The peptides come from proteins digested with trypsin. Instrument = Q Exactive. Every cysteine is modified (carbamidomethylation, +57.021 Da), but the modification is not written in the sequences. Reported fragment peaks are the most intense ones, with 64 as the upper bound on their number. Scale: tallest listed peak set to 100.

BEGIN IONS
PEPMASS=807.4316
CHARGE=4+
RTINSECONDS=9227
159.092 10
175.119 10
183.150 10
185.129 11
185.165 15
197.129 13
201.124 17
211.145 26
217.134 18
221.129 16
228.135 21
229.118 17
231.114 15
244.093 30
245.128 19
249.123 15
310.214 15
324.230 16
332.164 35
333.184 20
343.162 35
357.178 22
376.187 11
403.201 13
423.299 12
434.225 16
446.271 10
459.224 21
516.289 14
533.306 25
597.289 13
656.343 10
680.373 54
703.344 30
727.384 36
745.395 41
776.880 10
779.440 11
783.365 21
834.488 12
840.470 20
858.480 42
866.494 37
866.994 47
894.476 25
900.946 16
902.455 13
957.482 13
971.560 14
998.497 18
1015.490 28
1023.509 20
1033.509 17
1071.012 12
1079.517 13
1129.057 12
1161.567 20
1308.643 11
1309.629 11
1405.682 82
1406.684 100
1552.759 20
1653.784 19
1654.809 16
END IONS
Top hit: IAM(+15.99)LAATGLIVQDLFTFPFYSKWYTGEK
Chance of being right: 90%
PTMs: oxidation on M3; Explained intensity: 50%; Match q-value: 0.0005; Observed mass: 3225.697 Da
Fragment ions:
- 159.092: Imm-W
- 185.129: b2
- 332.164: b3
- 343.162: internal VQD
- 357.178: internal QDL
- 376.187: internal DLF
- 403.201: internal AM(+15.99)LA
- 434.225: y4
- 516.289: b5
- 597.289: y5
- 703.344: y11^2+
- 727.384: b8-H2O
- 745.395: b8
- 776.880: y12^2+
- 783.365: y6
- 840.470: b9-H2O
- 858.480: b9
- 900.946: y14^2+
- 957.482: y15^2+
- 971.560: b10
- 998.497: y8
- 1161.567: y9
- 1308.643: y10
- 1405.682: y11
- 1406.684: y11 M+1
- 1552.759: y12
- 1653.784: y13